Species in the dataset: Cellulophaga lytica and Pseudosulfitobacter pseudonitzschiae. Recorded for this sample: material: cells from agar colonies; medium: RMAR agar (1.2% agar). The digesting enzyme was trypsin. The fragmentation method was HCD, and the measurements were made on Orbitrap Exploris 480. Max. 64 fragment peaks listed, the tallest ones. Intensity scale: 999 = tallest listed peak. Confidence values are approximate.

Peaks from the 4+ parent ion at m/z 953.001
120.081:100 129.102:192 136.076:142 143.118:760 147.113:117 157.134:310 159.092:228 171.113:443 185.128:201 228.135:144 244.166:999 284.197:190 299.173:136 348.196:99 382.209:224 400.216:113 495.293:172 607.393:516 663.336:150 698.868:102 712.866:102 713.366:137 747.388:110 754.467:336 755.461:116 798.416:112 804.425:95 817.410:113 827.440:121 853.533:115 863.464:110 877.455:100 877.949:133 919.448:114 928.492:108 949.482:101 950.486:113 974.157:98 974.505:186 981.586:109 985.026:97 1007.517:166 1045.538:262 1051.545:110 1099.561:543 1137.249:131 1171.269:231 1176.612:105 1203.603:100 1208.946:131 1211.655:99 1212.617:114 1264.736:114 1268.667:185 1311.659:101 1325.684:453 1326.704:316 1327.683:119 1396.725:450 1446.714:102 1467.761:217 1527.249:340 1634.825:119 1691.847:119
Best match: GILGSINYLHGQGANVISFLTWAAGGDDGAVFPHILK (very likely)
PTMs: none
Matched intensity: 47%
Cleavages seen: 15 of 36
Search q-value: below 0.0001
Species: Cellulophaga lytica
Observed mass: 3807.975 Da
Order taken from the database: G1-I2, G4-I6, N7-I17, S18-L20, T21-W22, G29-A30, P33-L36
Peak annotations: 120.081 is immonium F, 129.102 is y1-18, 136.076 is immonium Y, 143.118 is a2, 147.113 is y1, 159.092 is immonium W, 171.113 is b2, 228.135 is int(IN), 284.197 is b3, 607.393 is y5, 663.336 is y13(2+), 698.868 is y14(2+), 754.467 is y6, 853.533 is y7, 877.949 is y17(2+), 981.586 is y9, 1051.545 is y20(2+), 1099.561 is y21-17(2+), 1211.655 is y11, 1268.667 is y12, 1325.684 is y13, 1396.725 is y14, 1467.761 is y15, 1634.825 is y31(2+)